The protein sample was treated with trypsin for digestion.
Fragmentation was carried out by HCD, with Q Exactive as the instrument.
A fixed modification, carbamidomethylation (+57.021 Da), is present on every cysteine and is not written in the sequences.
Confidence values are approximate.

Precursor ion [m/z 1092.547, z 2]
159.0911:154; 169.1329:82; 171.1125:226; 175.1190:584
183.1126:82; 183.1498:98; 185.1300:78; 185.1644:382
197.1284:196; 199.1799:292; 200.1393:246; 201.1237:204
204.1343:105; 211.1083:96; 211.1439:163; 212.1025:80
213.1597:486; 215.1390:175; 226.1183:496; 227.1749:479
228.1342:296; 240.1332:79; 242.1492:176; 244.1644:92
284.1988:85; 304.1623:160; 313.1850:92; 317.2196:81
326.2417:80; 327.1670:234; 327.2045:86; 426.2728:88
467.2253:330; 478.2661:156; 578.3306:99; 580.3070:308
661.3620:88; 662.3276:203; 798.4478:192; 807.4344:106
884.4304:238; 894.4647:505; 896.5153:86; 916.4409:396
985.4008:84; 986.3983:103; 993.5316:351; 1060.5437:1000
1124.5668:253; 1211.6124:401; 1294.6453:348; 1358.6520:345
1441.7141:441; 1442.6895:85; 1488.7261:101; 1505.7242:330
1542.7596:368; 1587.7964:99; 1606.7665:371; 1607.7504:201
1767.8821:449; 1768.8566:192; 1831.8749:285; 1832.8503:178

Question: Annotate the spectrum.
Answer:
- 175.1190: y1
- 197.1284: a2
- 304.1623: y2
- 327.1670: int(PQT)
- 467.2253: y3
- 578.3306: b5
- 580.3070: y4
- 661.3620: b6-H2O
- 807.4344: y6
- 894.4647: y7
- 916.4409: y15^2+
- 993.5316: y8
- 1060.5437: precursor-CH4SO^2+
- 1124.5668: y9
- 1211.6124: y10
- 1294.6453: y11-CH4SO
- 1358.6520: y11
- 1441.7141: y12-CH4SO
- 1505.7242: y12
- 1542.7596: y13-CH4SO
- 1606.7665: y13
- 1767.8821: y15-CH4SO
- 1831.8749: y15

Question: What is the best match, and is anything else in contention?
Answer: (-17.03)-QIKPQTFM(+15.99)SMVSNLLYER, high, 99%

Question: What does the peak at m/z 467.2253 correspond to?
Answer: The peak at m/z 467.2253 is assigned to y3, which represents the last 3 residues (YER), charge 1+.